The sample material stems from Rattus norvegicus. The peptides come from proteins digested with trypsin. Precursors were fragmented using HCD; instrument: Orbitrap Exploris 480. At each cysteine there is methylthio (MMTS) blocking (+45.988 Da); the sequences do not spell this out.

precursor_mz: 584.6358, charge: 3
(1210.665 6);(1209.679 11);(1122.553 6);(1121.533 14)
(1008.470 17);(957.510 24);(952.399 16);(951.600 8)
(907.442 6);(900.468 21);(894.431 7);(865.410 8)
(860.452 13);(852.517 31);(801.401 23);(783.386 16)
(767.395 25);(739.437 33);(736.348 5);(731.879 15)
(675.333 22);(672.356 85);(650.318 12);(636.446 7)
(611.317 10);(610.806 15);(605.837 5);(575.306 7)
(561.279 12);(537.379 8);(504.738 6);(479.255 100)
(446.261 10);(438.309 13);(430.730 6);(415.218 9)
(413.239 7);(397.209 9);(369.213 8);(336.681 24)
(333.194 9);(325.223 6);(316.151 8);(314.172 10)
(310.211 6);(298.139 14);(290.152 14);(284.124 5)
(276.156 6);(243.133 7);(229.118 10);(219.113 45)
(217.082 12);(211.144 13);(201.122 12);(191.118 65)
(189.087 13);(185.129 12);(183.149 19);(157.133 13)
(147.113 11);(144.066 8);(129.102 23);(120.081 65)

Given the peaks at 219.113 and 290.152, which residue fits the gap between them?
Gap of 71.039 observed, consistent with residue mass 71.037 for alanine (A).

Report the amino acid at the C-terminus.
K (lysine).

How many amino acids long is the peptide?
Its length is 15 residues.

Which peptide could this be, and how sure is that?
AFALEVINSAHEHWK
Match confidence: 0.99

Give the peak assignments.
147.113 (y1) | 333.194 (y2) | 736.348 (y5) | 894.431 (y7) | 1008.470 (y8) | 504.738 (y8^2) | 1121.533 (y9) | 561.279 (y9^2) | 610.806 (y10^2) | 675.333 (y11^2) | 731.879 (y12^2) | 767.395 (y13^2) | 219.113 (b2) | 290.152 (b3) | 129.102 (y1-18) | 191.118 (a2) | 314.172 (int. ALE) | 413.239 (int. ALEV) | 120.081 (immonium F)

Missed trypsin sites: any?
No site was missed.

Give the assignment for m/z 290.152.
Assignment for m/z 290.152: b3, i.e. the first 3 residues (AFA), charge 1+.

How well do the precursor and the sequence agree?
theoretical_mz=584.6336; error=+3.7 ppm.

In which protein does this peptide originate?
inorganic diphosphatase (Ppa2, D4A830), residues 257 to 271.